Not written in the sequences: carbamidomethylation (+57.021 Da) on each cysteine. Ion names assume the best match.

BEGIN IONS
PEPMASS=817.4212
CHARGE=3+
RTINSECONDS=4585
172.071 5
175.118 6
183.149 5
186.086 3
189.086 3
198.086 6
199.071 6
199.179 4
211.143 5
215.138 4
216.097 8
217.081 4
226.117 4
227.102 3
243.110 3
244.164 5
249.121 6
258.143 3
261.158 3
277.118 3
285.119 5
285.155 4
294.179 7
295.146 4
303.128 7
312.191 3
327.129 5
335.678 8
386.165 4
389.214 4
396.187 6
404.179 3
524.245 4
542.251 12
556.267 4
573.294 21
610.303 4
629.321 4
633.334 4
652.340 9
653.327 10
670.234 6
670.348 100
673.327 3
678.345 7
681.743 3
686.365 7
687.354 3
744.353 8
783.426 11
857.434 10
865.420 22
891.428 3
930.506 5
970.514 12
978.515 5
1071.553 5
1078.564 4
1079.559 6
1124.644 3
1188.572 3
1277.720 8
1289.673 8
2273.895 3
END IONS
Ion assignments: 389.214 -> y3+ +NQK, 573.294 -> y5+ +PS, 670.348 -> y6+ +P, 335.678 -> y6++, 783.426 -> y7+ +L, 930.506 -> y8+ +F, 172.071 -> b2+ +GN, 285.155 -> b3+ +I, 629.321 -> b6+ +KDT, 744.353 -> b7+ +D, 857.434 -> b8+ +L, 970.514 -> b9+ +I, 1071.553 -> b10+ +T, 687.354 -> b13++ +SNT, 258.143 -> y2-NH3+, 556.267 -> y5-NH3+, 652.340 -> y6-H2O+, 653.327 -> y6-NH3+, 678.345 -> b13-H2O++, 1079.559 -> b20-H2O++, 183.149 -> int LP-CO, 189.086 -> int TS, 198.086 -> int NT-H2O, 199.071 -> int DT-H2O, 211.143 -> int LP, 215.138 -> int IT, 216.097 -> int NT, 217.081 -> int DT, 243.110 -> int NQ, 249.121 -> int TF, 261.158 -> int FL, 285.119 -> int TSN-H2O, 303.128 -> int TSN, 396.187 -> int TFF, 404.179 -> int TSNT, 524.245 -> int PPSNQ
Sequence: GNIKDTDLITSNTFFLPPSNQK
Probability: 0.99
Other possibilities: none in contention
PTMs: none
Calculated monoisotopic mass: 2449.2489 Da
Matched intensity: 68%
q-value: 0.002
Protein match: Putative Lipoprotein, TraT related (NITMOv2_4833, A0A0K2GJT5)
Residues: 19-40
Stretches of unproven order: G1-N2, K4-T6, S11-T13, P18-S19, N20-K22

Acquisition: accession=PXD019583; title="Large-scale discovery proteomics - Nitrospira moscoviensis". Biological source: Nitrospira moscoviensis. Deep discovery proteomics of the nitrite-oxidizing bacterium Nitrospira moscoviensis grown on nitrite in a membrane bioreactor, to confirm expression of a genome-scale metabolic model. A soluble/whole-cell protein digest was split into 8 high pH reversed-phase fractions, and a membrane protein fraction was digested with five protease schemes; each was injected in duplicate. Sample details: run type: fraction series; strain: M-1; genome: NZ_CP011801.1; material: cells; medium: NOB mineral salts medium with nitrite; setting: membrane bioreactor, steady state; extract: soluble protein fraction, high pH reversed-phase fractionated; fraction: high pH fraction 6. The sample was digested using trypsin. Instrument: Q Exactive.